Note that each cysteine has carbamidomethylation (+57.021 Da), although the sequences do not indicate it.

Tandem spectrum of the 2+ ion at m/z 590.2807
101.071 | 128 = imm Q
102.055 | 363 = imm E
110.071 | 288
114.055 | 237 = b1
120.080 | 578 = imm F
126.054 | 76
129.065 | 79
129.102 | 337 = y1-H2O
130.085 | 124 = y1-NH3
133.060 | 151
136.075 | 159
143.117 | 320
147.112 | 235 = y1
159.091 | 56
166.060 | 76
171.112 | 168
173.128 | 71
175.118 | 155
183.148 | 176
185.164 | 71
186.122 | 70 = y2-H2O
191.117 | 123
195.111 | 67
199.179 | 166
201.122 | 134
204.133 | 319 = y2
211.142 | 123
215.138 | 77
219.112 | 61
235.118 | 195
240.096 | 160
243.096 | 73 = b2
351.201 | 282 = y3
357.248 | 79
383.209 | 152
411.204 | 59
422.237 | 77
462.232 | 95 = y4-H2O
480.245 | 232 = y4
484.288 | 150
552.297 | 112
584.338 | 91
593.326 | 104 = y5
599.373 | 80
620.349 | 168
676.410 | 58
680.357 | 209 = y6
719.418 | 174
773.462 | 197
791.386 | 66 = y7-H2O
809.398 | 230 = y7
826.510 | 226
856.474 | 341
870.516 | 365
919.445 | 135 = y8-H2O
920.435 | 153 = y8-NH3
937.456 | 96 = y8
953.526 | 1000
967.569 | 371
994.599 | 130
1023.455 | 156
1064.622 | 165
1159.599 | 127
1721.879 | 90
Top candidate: (+42.01)-AEQESLEFGK (very strong, 99%)
Modifications: acetylation on the N-terminus | Formula: C51H78N12O20 | Bond coverage: 9 of 9 | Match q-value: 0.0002 | From protein: Unconventional myosin-Id (MYO1D, O94832) | Residues: 2-11 | Precursor neutral mass: 1178.547 Da | Stretches of unproven order: none

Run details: Sample source (organism): Homo sapiens. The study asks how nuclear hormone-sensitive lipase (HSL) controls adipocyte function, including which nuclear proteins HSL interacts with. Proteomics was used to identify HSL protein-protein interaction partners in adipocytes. Proteins were cut into peptides with trypsin. Acquisition instrument: Q Exactive. Where isotope peaks gave a fragment's charge, it was converted to its singly charged m/z.